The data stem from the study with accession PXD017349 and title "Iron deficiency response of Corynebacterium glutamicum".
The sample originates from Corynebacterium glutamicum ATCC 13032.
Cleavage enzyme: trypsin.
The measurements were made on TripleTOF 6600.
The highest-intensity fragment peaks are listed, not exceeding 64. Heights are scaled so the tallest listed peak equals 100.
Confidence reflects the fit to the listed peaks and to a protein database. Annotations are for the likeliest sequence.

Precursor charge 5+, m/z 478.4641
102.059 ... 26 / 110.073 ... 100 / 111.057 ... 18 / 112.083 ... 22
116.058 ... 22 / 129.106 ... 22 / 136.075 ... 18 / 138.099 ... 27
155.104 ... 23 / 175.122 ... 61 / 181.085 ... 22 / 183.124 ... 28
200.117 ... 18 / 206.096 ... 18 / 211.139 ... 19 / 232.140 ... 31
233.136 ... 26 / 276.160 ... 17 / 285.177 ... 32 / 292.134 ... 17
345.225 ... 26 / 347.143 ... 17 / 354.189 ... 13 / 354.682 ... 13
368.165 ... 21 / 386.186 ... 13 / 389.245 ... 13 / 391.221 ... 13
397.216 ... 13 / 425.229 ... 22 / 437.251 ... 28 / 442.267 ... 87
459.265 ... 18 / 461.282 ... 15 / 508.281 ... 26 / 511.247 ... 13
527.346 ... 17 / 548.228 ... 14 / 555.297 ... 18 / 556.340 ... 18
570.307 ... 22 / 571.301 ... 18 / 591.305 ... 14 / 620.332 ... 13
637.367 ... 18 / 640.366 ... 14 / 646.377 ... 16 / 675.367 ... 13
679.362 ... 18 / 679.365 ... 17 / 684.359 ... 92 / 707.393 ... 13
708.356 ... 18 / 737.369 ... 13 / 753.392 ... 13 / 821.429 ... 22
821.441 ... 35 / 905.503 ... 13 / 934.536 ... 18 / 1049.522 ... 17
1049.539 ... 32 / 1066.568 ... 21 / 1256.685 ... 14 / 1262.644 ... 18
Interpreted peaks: 110.073 is imm H, 175.122 is y1, 1049.539 is b9, 232.140 is y2, 345.225 is y3, 821.429 is b7
Best hit: RVEGLEHLDKLVQVDQSPIGR
Conf.: probable, 90%
Mods: none; Formula: C103H174N32O33; Precursor error: -3.3 ppm; Explained intensity: 18%; Cleavages seen: 5 of 20; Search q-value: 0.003; From protein: UvrABC system protein A (uvrA, Q8NQQ0); Taxon: Corynebacterium glutamicum; Neutral mass: 2387.284 Da